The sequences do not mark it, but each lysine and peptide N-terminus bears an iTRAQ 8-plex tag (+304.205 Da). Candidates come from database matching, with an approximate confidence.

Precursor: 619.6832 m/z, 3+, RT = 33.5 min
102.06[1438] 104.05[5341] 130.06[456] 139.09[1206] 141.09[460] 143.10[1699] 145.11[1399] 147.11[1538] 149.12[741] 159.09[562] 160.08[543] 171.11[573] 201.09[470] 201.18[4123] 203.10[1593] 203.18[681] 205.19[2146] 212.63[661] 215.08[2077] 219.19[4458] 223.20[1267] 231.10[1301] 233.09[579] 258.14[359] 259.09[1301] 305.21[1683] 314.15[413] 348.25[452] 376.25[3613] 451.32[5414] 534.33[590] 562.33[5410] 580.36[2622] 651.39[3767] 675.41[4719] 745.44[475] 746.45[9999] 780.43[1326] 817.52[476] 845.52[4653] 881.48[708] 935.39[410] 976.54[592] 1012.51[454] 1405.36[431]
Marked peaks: [(746.45, "b_4"), (451.32, "y_1"), (562.33, "b_2"), (104.05, "imm(M)"), (675.41, "b_3"), (845.52, "b_5"), (651.39, "y_3"), (376.25, "b_1"), (580.36, "y_2"), (215.08, "internal-MT-18"), (305.21, "tag ion"), (203.10, "internal-TE-28"), (102.06, "imm(E)"), (780.43, "y_4"), (231.10, "internal-TE"), (881.48, "y_5"), (976.54, "b_6"), (534.33, "a_2"), (233.09, "internal-MT"), (171.11, "internal-AV"), (159.09, "imm(W)"), (817.52, "a_5"), (201.09, "internal-EA"), (1012.51, "y_6"), (348.25, "a_1")]
Call: AWLAVMTEAEK
ID confidence: confident
Could also be: none
Modifications: only the fixed ones | Formula: C70[13C]14H137N19[15N]2O23S | Calculated monoisotopic mass: 1856.0327 Da | Matched intensity: 71% | Backbone bonds with an ion: 10 of 10 | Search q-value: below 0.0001 | Protein match: Protein kinase C and casein kinase substrate in neurons 1a (A0A3Q1F9L7) | Location: 82-92

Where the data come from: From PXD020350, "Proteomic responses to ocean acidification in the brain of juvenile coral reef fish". Sample species: Acanthochromis polyacanthus. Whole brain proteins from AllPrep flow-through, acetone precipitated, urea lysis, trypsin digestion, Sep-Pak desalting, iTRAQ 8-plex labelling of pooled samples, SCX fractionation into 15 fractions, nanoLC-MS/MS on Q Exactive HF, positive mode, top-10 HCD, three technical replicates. Experimental condition: material: whole brain; time: juvenile, 5 weeks old; extract: protein, tryptic peptides, SCX fractionated; mixed channels: control and elevated CO2 (short-term, long-term, inter-generational) for sensitive and tolerant parental phenotypes. Digest: trypsin. Analysis was carried out on Q Exactive HF.